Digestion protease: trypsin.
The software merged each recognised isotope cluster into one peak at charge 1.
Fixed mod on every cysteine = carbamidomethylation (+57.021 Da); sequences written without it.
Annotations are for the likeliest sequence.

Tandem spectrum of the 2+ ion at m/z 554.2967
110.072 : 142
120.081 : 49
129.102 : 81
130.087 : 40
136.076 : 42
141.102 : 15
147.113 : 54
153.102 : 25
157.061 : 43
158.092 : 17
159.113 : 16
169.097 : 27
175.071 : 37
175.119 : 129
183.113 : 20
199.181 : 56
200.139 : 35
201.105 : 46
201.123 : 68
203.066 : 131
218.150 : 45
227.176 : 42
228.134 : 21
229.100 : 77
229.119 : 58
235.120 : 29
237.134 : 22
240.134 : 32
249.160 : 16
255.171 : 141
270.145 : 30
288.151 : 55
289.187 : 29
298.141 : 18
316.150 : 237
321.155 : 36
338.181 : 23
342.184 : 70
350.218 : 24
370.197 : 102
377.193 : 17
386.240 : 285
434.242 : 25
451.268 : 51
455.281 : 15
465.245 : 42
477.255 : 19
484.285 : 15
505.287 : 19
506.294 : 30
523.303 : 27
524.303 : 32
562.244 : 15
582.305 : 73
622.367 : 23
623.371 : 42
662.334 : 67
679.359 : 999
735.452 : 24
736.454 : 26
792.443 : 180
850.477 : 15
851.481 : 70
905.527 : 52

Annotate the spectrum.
[(175.119, "y1"), (338.181, "y2"), (451.268, "y3"), (582.305, "y4"), (679.359, "y5"), (792.443, "y6"), (905.527, "y7"), (203.066, "b2"), (316.150, "b3"), (158.092, "y1-NH3"), (321.155, "y2-NH3"), (434.242, "y3-NH3"), (662.334, "y5-NH3"), (298.141, "b3-H2O"), (175.071, "a2"), (199.181, "internal IL-CO"), (201.105, "internal PM-CO"), (201.123, "internal DI-CO"), (227.176, "internal IL"), (229.100, "internal PM"), (229.119, "internal DI"), (342.184, "internal LPM"), (136.076, "immonium Y")]

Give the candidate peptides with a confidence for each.
SDILPMLYR
Reliability: 99%

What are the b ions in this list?
b2 and b3.

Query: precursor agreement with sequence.
A theoretical m/z of 554.2970 puts the error at -0.5 ppm.

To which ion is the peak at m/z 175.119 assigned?
Peak m/z 175.119 -> y1: the last residue (R), charge 1+.